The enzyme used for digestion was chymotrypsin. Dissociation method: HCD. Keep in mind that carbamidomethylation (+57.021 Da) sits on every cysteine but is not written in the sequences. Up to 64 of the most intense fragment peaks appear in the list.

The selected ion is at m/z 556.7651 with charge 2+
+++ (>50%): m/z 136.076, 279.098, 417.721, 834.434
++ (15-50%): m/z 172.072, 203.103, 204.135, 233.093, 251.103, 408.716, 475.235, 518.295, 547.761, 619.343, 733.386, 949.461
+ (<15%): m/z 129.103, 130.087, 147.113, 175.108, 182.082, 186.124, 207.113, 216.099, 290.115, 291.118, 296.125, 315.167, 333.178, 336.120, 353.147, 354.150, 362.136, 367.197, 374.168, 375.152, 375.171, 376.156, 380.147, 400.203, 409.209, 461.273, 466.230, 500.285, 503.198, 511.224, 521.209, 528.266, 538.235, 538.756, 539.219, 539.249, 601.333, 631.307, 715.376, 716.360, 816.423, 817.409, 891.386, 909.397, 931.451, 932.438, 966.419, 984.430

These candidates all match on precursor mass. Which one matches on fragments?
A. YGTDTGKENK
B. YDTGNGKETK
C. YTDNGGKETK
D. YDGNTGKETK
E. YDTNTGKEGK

E
Matching b and y ions: 5 for A, 10 for B, 8 for C, 8 for D and 16 for E.

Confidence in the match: near certain, 99%
Marked peaks:
ion	m/z
Imm-Y	136.076
y8	834.434
b2	279.098
y8²⁺	417.721
y9	949.461
y6	619.343
a2	251.103
y7	733.386
p-H2O²⁺	547.761
y5	518.295
y2	204.135
y9²⁺	475.235
y8-H2O²⁺	408.716
y8-NH3	817.409
y9-H2O²⁺	466.230
y3	333.178
b8	909.397
y1-H2O	129.103
b3	380.147
internal TN	216.099
y9-H2O	931.451
y9-NH3	932.438
internal TNTG	374.168
y3-H2O	315.167
y7-NH3	716.360
y8-H2O	816.423
y8-NH3²⁺	409.209
y6-H2O	601.333
y1	147.113
y2-H2O	186.124
y4	461.273
b8-H2O	891.386
y7-H2O	715.376
y1-NH3	130.087
b9	966.419
y5-H2O	500.285
y7²⁺	367.197
b3-H2O	362.136